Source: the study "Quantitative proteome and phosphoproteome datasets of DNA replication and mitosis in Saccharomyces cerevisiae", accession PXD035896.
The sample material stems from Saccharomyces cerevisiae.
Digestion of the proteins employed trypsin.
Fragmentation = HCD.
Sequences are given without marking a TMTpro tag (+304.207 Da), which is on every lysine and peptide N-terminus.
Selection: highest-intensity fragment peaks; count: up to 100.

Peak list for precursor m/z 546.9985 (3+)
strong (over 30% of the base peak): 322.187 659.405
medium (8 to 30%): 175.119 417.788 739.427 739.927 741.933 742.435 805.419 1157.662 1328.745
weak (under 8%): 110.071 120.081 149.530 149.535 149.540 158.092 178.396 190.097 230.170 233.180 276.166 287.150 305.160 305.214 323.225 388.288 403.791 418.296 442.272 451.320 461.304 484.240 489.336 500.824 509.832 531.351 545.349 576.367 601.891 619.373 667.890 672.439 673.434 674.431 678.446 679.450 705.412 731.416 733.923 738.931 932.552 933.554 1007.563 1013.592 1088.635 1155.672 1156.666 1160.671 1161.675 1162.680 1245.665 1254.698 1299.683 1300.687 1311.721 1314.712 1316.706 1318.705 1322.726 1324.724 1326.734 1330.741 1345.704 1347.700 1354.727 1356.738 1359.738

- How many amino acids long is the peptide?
  Residue count: 9.

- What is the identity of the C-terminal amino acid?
  Arginine, i.e. R.

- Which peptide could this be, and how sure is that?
  PKPSAIDFR [0.99]

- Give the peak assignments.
  120.081 (imm F), 158.092 (y1-NH3), 175.119 (y1), 305.160 (y2-NH3), 305.214 (tag ion), 322.187 (y2), 417.788 (b2++), 484.240 (internal PSAID), 500.824 (b4-H2O++), 509.832 (b4++), 545.349 (b5++), 601.891 (b6++), 659.405 (b7++), 805.419 (y7)

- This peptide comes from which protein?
  tRNA-aminoacylation cofactor ARC1 (ARC1, P46672), residues 204 to 212.

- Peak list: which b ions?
  b2, b4, b5, b6 and b7.